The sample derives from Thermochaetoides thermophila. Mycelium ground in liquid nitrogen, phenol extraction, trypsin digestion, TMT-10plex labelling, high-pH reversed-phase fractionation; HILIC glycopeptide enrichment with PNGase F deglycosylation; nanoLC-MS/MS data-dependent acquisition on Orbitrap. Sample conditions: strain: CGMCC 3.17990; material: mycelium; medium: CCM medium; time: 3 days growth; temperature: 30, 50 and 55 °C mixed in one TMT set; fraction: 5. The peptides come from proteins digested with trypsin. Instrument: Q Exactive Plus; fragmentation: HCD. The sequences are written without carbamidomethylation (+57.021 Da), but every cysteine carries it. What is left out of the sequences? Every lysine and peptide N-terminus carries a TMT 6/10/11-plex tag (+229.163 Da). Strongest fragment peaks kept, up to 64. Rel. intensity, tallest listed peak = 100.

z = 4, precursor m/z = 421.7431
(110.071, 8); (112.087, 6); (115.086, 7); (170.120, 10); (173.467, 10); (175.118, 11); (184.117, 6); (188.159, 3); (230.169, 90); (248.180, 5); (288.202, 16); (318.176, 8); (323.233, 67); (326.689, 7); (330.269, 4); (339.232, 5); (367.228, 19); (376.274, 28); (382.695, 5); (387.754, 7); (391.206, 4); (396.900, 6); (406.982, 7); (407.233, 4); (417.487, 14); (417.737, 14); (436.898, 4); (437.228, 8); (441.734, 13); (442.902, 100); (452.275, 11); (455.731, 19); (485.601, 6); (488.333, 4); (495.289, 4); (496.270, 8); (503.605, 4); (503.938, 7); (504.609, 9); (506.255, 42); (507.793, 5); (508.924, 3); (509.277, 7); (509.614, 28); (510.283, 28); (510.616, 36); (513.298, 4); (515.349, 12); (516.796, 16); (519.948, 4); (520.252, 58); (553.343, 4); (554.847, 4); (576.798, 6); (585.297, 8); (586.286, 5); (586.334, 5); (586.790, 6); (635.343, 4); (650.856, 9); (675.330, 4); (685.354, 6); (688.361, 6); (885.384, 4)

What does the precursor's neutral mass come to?
The value is 1682.943 Da, the product of (m/z − 1.00728) and 4.

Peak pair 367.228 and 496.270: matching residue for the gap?
A residue mass of 129.043, that of glutamate (E), matches the observed gap of 129.042.

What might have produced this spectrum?
HEREEELRK [high]

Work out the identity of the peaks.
[(110.071, "immonium H"), (112.087, "immonium R-NH3"), (184.117, "b(1)^2"), (230.169, "tag ion"), (318.176, "b(3)-NH3^2"), (323.233, "y(3)^2"), (326.689, "b(3)^2"), (339.232, "a(1)"), (367.228, "b(1)"), (376.274, "y(1)"), (382.695, "b(4)-NH3^2"), (387.754, "y(4)^2"), (391.206, "b(4)^2"), (396.900, "y(7)^3"), (417.487, "precursor-NH3^4"), (417.737, "precursor-NH3^4+i"), (436.898, "b(8)^3"), (452.275, "y(5)^2"), (455.731, "b(5)^2"), (496.270, "b(2)"), (507.793, "y(6)-H2O^2"), (515.349, "y(2)-NH3"), (516.796, "y(6)^2"), (520.252, "b(6)^2"), (576.798, "b(7)^2"), (586.334, "y(7)-NH3^2"), (635.343, "b(3)-NH3"), (650.856, "y(8)-NH3^2")]

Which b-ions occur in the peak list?
b1, b2, b3, b4, b5, b6, b7 and b8.

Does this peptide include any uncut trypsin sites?
After R3 and R8; 2 in total.